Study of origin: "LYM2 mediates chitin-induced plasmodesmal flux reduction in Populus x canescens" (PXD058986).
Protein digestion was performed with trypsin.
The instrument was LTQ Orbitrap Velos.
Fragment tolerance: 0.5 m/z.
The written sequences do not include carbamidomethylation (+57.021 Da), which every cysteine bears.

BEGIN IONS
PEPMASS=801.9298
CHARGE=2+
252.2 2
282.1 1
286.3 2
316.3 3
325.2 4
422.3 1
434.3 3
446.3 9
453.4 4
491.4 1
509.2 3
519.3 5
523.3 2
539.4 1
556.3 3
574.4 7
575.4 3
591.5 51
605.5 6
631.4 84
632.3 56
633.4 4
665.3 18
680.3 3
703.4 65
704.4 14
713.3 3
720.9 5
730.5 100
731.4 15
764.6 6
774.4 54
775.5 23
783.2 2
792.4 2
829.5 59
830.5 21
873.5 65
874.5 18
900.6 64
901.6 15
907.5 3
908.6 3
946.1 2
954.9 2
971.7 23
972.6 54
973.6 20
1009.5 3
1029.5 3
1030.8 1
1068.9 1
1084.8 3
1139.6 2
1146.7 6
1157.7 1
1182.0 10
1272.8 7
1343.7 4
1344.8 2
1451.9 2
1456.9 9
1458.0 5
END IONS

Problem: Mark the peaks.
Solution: b(3) (422.3) | y(4) (446.3) | b(4) (519.3) | y(5) (574.4) | y(5)+i (575.4) | y(12)^2 (591.5) | y(6) (631.4) | y(13)^2 (665.3) | b(6) (703.4) | b(6)+i (704.4) | y(7) (730.5) | y(7)+i (731.4) | b(7) (774.4) | b(7)+i (775.5) | y(8) (829.5) | y(8)+i (830.5) | b(8) (873.5) | b(8)+i (874.5) | y(9) (900.6) | y(9)+i (901.6) | y(10) (971.7) | b(9) (972.6) | b(9)+i (973.6) | b(10) (1029.5) | y(11) (1084.8) | b(11)-H2O (1139.6) | b(11) (1157.7) | b(12) (1272.8) | b(13) (1343.7) | b(13)+i (1344.8) | b(14) (1456.9) | b(14)+i (1458.0)

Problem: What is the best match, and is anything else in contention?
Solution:
  (-17.03)-QYFPLAAVVGQDAIK 0.99

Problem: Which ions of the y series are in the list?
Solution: y4, y5, y6, y7, y8, y9, y10, y11, y12 and y13.

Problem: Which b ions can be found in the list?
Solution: b3, b4, b6, b7, b8, b9, b10, b11, b12, b13 and b14.

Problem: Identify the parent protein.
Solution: Uncharacterized protein (POPTR_009G049400v4, A0ACC0SGL7, Populus trichocarpa), residues 93 to 107; number of other genes with the same peptide: 3.